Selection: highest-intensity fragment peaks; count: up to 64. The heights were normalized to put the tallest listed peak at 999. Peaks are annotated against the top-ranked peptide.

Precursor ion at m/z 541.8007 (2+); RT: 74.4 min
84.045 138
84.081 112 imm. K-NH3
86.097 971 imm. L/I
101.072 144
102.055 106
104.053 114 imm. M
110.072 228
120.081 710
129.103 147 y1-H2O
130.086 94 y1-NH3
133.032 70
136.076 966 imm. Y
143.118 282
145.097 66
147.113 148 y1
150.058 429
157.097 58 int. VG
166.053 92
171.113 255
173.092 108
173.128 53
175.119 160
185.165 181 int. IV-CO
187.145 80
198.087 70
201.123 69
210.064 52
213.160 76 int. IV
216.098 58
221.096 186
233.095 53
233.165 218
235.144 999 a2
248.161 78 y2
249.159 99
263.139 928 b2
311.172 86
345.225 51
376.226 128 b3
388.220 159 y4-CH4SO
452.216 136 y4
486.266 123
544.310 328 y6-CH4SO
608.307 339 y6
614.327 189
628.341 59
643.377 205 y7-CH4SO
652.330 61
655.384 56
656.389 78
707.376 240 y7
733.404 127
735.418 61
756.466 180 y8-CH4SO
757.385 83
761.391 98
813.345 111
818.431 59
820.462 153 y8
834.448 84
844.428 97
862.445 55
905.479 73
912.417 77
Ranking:
- VYIVGVGM(ox)TK (99%)
Chemical formula: C49H83N11O14S
Theoretical neutral mass: 1081.5842 Da
Precursor error: +2.5 ppm
Intensity explained: 56%
Cleavages seen: 6 of 9
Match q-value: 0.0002
From protein: Non-specific lipid-transfer protein-like 2 (daf-22, G5EDP2)
Observed mass: 1081.587 Da

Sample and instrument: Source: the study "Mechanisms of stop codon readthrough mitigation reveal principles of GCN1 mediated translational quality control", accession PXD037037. Species listed for the study: Caenorhabditis elegans and Homo sapiens. The digestion used trypsin. Acquisition details: instrument Q Exactive HF, fragmentation HCD.